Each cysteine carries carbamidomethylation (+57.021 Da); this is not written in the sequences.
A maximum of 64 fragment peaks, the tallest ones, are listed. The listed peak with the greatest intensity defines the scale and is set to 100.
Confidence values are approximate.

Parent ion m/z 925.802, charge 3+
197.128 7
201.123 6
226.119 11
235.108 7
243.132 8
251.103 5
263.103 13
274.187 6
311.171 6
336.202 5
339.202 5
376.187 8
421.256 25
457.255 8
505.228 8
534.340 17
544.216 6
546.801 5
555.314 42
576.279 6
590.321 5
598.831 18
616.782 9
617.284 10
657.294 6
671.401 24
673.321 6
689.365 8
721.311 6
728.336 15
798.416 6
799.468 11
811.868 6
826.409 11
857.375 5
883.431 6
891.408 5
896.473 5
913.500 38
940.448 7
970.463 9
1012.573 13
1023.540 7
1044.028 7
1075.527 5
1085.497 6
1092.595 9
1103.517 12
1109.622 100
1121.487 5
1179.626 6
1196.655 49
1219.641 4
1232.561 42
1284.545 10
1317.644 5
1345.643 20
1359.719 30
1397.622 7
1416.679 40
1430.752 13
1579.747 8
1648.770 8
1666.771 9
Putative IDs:
  FDIELAHGGYELAYSPVNQHIFVR (99%)
Calculated mass: 2774.3816 Da; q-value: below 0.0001; Organism: Phaeodactylum tricornutum; Measured neutral mass: 2774.384 Da; Order taken from the database: F1-D2, L5-A6, N18-Q19, V23-R24
Assigned peaks: 197.128 = internal PV, 235.108 = a2+, 243.132 = internal IE, 251.103 = internal YS, 263.103 = b2+, 274.187 = y2+, 311.171 = internal PVN, 336.202 = y5++, 376.187 = b3+, 421.256 = y3+, 457.255 = y7++, 505.228 = b4+, 534.340 = y4+, 546.801 = y9-NH3++, 555.314 = y9++, 590.321 = y10-NH3++, 598.831 = y10++, 616.782 = b11++, 617.284 = b11++ 13C, 671.401 = y5+, 673.321 = b12++, 798.416 = a7+, 826.409 = b7+, 883.431 = b8+, 896.473 = y7-NH3+, 913.500 = y7+, 940.448 = b9+, 1012.573 = y8+, 1044.028 = y18++, 1075.527 = a10+, 1085.497 = b10-H2O+, 1092.595 = y9-NH3+, 1103.517 = b10+, 1109.622 = y9+, 1179.626 = y10-NH3+, 1196.655 = y10+, 1232.561 = b11+, 1317.644 = a12+, 1345.643 = b12+, 1359.719 = y11+, 1416.679 = b13+, 1430.752 = y12+, 1579.747 = b14+, 1648.770 = b15-H2O+, 1666.771 = b15+

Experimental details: organism=Phaeodactylum tricornutum. Conditions of this sample: material: cells. The digest was prepared with trypsin. Mass spectrometer used: Q Exactive Plus.